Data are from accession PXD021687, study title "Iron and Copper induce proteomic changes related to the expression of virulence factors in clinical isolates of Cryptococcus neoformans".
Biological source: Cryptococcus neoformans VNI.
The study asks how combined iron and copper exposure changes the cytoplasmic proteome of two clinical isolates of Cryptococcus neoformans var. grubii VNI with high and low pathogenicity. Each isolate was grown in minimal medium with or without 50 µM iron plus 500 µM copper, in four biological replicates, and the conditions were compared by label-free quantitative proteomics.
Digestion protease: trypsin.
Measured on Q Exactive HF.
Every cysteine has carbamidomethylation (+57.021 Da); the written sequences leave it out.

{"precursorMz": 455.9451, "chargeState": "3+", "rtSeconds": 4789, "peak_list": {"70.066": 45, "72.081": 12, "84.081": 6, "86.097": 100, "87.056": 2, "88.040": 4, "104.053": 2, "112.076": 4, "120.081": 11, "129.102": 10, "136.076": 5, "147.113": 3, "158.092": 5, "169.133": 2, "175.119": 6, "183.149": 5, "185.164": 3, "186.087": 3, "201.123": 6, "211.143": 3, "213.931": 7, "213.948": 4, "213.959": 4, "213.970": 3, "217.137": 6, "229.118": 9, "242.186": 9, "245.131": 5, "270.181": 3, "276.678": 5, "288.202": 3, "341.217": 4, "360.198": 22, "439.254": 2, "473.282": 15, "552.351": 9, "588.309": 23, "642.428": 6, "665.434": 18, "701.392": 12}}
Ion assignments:
mz,ion
70.07,immonium P
84.08,immonium K-NH3
86.10,immonium L/I
88.04,immonium D
158.09,y1-NH3
175.12,y1
183.15,int(LP-CO)
186.09,int(GQ)
201.12,int(LD-CO)
211.14,int(LP)
229.12,int(LD)
276.68,b6^2
360.20,y3
439.25,int(PILD)
473.28,y4
552.35,b6
588.31,y5
665.43,b7
701.39,y6
Proposed sequence: KAAALPILDLGQR
Chance of being right: 0.99
Modified residues: none | Chemical formula: C61H108N18O17 | Mass error: -0.4 ppm | Matched intensity: 74% | Protein: NADH dehydrogenase (Ubiquinone) flavoprotein 2 (CNAG_01470, J9VT93) | Location: 72-84 | Species: Cryptococcus neoformans